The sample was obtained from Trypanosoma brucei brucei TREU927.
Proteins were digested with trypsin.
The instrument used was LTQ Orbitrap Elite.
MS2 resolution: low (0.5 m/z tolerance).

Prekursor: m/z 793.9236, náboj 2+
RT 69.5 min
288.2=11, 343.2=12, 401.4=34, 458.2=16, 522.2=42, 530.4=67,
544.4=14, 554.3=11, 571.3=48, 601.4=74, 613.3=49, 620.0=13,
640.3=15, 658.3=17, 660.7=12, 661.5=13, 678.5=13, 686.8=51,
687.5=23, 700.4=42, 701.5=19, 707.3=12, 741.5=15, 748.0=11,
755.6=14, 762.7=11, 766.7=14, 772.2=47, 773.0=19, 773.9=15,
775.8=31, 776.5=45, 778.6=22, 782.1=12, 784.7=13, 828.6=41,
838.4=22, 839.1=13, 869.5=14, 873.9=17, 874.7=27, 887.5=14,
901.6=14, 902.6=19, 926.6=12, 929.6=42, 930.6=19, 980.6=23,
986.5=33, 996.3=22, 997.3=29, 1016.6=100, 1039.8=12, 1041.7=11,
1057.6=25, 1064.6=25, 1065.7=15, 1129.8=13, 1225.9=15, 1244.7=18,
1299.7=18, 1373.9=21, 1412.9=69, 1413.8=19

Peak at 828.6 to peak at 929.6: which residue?
Gap 101.0: threonine (T), residue mass 101.0.

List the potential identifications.
* NVEDLSTQVAELLR [99%]

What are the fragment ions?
{"y9": 1016.6, "y5": 601.4, "b13": 1412.9, "y4": 530.4, "b5": 571.3, "y6": 700.4, "y8": 929.6, "y7": 828.6, "y3": 401.4, "b9": 986.5, "b10": 1057.6, "y12(2+)": 687.5, "y6 iso1": 701.5, "b13 iso1": 1413.8, "y8 iso1": 930.6, "y11": 1244.7, "b12": 1299.7, "b6": 658.3, "b4": 458.2, "b6-18": 640.3, "b8": 887.5, "b8-18": 869.5, "y10": 1129.8, "b3": 343.2, "y2": 288.2, "b5-17": 554.3}

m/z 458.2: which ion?
m/z 458.2 represents b4, namely the first 4 residues (NVED), charge 1+.

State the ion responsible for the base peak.
The peak at m/z 1016.6 belongs to y9, i.e. the last 9 residues (STQVAELLR), charge 1+.